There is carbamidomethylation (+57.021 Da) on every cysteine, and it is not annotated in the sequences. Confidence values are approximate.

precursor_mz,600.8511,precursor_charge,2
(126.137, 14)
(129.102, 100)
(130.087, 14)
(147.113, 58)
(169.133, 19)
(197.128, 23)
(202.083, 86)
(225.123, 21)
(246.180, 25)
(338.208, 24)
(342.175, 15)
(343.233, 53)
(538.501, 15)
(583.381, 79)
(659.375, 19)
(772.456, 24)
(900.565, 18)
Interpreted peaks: y1 +K at 147.113 | y2 +V at 246.180 | y3 +P at 343.233 | y6 +QST at 659.375 | y7 +I at 772.456 | y8 +K at 900.565 | b2 +SN at 202.083 | y1-18 at 129.102 | y1-17 at 130.087 | internal PV-28 at 169.133 | internal PV at 197.128
Interpretation: SNVKIQSTPVK
P(correct): 99%
PTMs: none | Monoisotopic mass: 1199.6874 Da | Precursor error: +0.2 ppm | Explained intensity: 72% | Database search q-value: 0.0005 | Protein: Ras-related protein Rab-1A (RAB1A, P62820) | Position in protein: 188-198 | Order not fixed by the main ion series: S1-N2, Q6-T8

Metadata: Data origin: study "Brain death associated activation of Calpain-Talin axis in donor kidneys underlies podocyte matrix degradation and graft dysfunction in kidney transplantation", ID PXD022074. Organism: Homo sapiens. The sample: run type: fraction series; material: kidney cortex biopsy, pooled; fraction: gel slice 20. Protease for the digest: trypsin. Instrument: Q Exactive HF.